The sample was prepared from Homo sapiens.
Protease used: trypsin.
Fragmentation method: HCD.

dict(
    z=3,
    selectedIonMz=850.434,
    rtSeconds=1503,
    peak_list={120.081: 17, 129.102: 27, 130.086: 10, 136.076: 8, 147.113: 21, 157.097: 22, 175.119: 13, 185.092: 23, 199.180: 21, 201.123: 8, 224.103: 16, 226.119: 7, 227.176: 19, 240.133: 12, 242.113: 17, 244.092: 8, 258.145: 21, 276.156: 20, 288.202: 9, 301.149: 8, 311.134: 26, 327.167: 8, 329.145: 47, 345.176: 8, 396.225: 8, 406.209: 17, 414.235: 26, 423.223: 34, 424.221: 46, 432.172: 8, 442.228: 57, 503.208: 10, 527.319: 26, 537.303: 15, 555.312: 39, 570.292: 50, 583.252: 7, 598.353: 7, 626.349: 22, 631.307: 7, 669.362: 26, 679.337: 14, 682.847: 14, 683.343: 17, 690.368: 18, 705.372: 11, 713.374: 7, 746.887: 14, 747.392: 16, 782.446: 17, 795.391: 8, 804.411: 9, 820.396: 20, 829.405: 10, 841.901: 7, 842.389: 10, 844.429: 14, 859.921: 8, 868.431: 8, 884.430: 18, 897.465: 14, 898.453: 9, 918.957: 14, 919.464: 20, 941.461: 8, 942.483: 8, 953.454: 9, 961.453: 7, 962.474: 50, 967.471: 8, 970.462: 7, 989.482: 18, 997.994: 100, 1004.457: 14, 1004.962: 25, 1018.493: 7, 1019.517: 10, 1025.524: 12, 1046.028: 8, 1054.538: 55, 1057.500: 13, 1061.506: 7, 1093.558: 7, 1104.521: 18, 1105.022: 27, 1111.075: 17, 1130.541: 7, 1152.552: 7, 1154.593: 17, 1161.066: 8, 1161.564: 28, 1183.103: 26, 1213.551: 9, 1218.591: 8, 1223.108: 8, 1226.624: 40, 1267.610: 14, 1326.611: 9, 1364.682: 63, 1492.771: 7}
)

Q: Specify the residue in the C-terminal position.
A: That is lysine (K).

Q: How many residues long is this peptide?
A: The peptide has 23 residues.

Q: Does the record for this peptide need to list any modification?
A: No, none to report.

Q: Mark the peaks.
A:
- 120.081: imm. F
- 129.102: y1-H2O+
- 130.086: y1-NH3+
- 147.113: y1+
- 157.097: a2+
- 185.092: b2+
- 199.180: int(LI-CO)
- 201.123: int(SL)
- 224.103: b3-H2O+
- 227.176: int(LI)
- 242.113: b3+
- 244.092: int(QD)
- 258.145: y2-H2O+
- 276.156: y2+
- 301.149: a4+
- 311.134: b4-H2O+
- 329.145: b4+
- 345.176: int(SGSL)
- 414.235: a5+
- 423.223: y3+
- 424.221: b5-H2O+
- 432.172: int(STQD)
- 442.228: b5+
- 527.319: a6+
- 537.303: b6-H2O+
- 555.312: b6+
- 570.292: y4+
- 598.353: a7+
- 626.349: b7+
- 669.362: y5+
- 682.847: y11++
- 683.343: y11++ 13C
- 713.374: b8+
- 746.887: y12++
- 747.392: y12++ 13C
- 782.446: y6+
- 795.391: y13-H2O++
- 804.411: y13++
- 844.429: parent-H2O+++
- 859.921: y14-NH3++
- 868.431: y14++
- 884.430: b17++
- 897.465: y7+
- 918.957: y15++
- 919.464: y15++ 13C
- 942.483: b10+
- 953.454: y16-H2O++
- 962.474: y16++
- 989.482: y17-NH3++
- 997.994: y17++
- 1025.524: y8+
- 1046.028: y18-NH3++
- 1054.538: y18++
- 1057.500: b11+
- 1111.075: y19++
- 1154.593: y20++
- 1183.103: y21++
- 1226.624: y22++
- 1267.610: y10+
- 1364.682: y11+
- 1492.771: y12+

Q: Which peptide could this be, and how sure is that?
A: PSGSLIASTQDKPNQQDIVFFEK (very strong, 99%)

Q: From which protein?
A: Elongator complex protein 1 (ELP1, O95163), residues 248 to 270.